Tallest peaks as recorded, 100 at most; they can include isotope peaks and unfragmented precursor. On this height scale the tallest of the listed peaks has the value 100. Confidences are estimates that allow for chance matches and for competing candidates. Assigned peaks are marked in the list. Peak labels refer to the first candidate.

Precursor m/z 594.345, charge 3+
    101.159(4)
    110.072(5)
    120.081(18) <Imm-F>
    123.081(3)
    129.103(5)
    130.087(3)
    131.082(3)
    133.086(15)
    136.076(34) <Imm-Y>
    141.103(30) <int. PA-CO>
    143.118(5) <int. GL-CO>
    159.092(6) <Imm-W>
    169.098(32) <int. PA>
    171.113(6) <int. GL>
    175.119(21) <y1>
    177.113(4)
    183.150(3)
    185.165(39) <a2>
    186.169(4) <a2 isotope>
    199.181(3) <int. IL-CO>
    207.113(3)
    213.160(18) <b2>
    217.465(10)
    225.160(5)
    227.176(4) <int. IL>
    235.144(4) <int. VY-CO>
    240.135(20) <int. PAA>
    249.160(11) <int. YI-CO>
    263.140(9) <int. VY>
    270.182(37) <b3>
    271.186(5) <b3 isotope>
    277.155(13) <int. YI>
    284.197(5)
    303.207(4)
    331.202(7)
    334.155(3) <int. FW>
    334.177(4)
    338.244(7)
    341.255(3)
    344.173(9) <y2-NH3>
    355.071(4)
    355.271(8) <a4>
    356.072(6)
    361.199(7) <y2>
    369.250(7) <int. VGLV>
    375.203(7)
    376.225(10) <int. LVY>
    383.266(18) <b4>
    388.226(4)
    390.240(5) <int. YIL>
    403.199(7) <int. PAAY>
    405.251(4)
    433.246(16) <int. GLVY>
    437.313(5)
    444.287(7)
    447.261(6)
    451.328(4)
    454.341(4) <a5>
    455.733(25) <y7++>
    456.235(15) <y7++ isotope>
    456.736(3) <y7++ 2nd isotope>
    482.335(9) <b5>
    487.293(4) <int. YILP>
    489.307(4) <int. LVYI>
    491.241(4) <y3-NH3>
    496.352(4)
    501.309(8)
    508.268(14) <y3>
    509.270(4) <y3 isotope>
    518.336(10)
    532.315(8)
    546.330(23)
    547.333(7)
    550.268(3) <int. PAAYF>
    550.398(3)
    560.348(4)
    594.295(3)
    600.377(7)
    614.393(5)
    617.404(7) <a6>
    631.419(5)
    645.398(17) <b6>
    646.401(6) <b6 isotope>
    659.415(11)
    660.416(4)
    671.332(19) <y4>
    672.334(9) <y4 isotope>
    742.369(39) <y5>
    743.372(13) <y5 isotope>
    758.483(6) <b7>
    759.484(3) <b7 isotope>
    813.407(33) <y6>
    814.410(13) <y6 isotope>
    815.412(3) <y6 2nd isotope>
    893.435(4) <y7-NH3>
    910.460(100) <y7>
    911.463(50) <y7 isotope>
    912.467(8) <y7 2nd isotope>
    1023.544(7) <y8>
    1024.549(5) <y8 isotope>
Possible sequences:
1. LVGLVYILPAAYFWR 0.99
Mods: none; Molecular formula: C91H133N19O18; Monoisotopic mass: 1780.0076 Da; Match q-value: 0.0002; Protein match: Heme A synthase COX15 (COX15, Q7KZN9); Residues: 158-172; Order not fixed by the main ion series: L1-V2

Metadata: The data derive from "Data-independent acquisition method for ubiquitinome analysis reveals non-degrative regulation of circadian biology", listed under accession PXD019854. Sampled organism(s): Homo sapiens. Experimental condition: strain: U2OS; material: cells; treatment: MG132 (proteasome inhibitor); dose: 10 µM; time: 4 h; medium: DMEM with 10% fetal bovine serum; extract: diGly (K-ε-GG) antibody enrichment; fraction: pool P1. The sample was digested using trypsin. Spectra were recorded on Q Exactive using HCD fragmentation.